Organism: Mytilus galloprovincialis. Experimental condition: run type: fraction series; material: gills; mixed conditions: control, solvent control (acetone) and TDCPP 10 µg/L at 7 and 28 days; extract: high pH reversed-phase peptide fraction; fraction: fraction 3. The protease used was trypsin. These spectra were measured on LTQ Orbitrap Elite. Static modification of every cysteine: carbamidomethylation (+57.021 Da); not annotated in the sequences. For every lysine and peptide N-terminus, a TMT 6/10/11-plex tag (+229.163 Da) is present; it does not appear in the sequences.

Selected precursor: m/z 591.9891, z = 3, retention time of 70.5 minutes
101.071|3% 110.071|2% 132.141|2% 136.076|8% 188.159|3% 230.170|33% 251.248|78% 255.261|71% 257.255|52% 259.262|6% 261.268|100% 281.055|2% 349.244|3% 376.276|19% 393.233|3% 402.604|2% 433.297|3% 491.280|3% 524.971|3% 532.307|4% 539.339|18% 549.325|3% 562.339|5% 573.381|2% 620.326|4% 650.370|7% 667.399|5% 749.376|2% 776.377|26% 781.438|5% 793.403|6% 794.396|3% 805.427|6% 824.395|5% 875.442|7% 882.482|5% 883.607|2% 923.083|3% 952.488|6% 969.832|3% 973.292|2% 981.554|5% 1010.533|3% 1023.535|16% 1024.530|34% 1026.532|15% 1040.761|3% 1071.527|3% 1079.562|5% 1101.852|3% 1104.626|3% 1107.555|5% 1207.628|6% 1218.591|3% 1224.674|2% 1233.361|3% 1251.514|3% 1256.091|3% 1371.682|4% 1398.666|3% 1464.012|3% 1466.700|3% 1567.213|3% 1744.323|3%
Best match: YREDVTNQYK, very strong
PTMs: only the fixed ones
Calculated monoisotopic mass: 1772.9463 Da
Precursor mass error: -0.5 ppm
Order taken from the database: E3-D4
Identified fragments: 230.170 -> whole tag, 776.377 -> b4-NH3, 376.276 -> y1, 539.339 -> y2, 136.076 -> imm Y, 650.370 -> a3, 875.442 -> b5-NH3, 793.403 -> b4, 1207.628 -> y8-H2O, 667.399 -> y3, 882.482 -> y5, 1107.555 -> b7, 781.438 -> y4, 1079.562 -> y7-NH3, 981.554 -> y6, 532.307 -> b2-NH3, 1398.666 -> b9, 393.233 -> b1, 491.280 -> y6(2+), 549.325 -> b2, 101.071 -> imm Q, 1218.591 -> b8-NH3